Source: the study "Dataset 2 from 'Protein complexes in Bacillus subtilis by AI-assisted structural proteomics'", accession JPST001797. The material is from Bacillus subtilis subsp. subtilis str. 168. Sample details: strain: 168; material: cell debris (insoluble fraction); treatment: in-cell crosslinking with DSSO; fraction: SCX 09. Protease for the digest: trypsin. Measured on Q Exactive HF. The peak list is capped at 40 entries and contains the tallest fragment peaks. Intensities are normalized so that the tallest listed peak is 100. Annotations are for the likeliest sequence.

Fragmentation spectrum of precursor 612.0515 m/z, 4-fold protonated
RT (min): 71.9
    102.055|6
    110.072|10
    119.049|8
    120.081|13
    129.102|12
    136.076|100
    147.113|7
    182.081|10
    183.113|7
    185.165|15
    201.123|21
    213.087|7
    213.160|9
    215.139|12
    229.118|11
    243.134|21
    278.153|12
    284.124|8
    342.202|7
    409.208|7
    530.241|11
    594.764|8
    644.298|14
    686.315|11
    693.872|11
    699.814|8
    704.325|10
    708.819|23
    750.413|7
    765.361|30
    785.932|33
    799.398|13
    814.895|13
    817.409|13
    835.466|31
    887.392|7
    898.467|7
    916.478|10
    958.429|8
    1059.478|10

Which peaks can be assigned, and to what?
102.06 [a_1]; 110.07 [imm H]; 129.10 [y_1-H2O]; 136.08 [imm Y]; 147.11 [y_1]; 185.17 [LV-CO internal]; 201.12 [EV-CO internal]; 213.09 [PD internal]; 213.16 [LV internal]; 215.14 [IE-CO internal]; 229.12 [EV internal]; 243.13 [IE internal]; 278.15 [y_2]; 284.12 [PDA internal]; 342.20 [VIE internal]; 409.21 [b_7^2]; 530.24 [y_4]; 594.76 [y_10^2]; 644.30 [y_11^2]; 686.32 [b_6-H2O]; 699.81 [y_12-H2O^2]; 704.33 [b_6]; 708.82 [y_12^2]; 765.36 [y_13^2]; 799.40 [b_7-H2O]; 814.90 [y_14^2]; 817.41 [b_7]; 887.39 [y_7]; 898.47 [b_8-H2O]; 916.48 [b_8]; 958.43 [y_8]; 1059.48 [y_9]

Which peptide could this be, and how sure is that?
EKYPDALVIEVETADLEHDMK - 99%

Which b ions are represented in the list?
b6, b7 and b8.

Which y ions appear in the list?
y1, y2, y4, y7, y8, y9, y10, y11, y12, y13 and y14.

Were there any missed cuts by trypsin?
The count is 1, after K2.

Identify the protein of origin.
Regulator of sigma-W protease RasP (rasP, O31754), residues 104 to 124.